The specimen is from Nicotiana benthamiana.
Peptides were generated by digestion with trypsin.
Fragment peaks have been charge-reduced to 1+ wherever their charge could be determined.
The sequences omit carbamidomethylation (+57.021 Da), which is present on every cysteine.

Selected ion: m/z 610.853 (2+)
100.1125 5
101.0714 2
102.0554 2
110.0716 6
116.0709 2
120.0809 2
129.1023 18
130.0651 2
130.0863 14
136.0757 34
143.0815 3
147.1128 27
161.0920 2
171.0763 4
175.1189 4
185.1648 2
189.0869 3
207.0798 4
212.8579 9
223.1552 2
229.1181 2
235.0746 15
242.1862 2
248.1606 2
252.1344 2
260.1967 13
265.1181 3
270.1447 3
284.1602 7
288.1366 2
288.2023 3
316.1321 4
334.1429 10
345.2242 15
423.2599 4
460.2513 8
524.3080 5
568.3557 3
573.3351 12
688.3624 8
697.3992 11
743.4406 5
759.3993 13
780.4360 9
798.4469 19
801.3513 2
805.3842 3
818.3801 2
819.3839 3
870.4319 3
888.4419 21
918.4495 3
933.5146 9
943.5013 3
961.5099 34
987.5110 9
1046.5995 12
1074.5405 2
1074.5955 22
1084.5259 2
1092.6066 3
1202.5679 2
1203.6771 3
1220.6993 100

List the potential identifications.
1) RVQLAETYLK, confident, 99%

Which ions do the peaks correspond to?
{"101.0714": "imm(Q)", "102.0554": "imm(E)", "129.1023": "y1-H2O", "130.0863": "y1-NH3", "136.0757": "imm(Y)", "147.1128": "y1", "242.1862": "y2-H2O", "260.1967": "y2", "423.2599": "y3", "524.3080": "y4", "568.3557": "b5", "697.3992": "b6", "780.4360": "b7-H2O", "798.4469": "b7", "933.5146": "a8", "943.5013": "b8-H2O", "961.5099": "b8", "1046.5995": "a9", "1074.5955": "b9", "1220.6993": "precursor"}

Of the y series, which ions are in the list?
y1, y2, y3 and y4.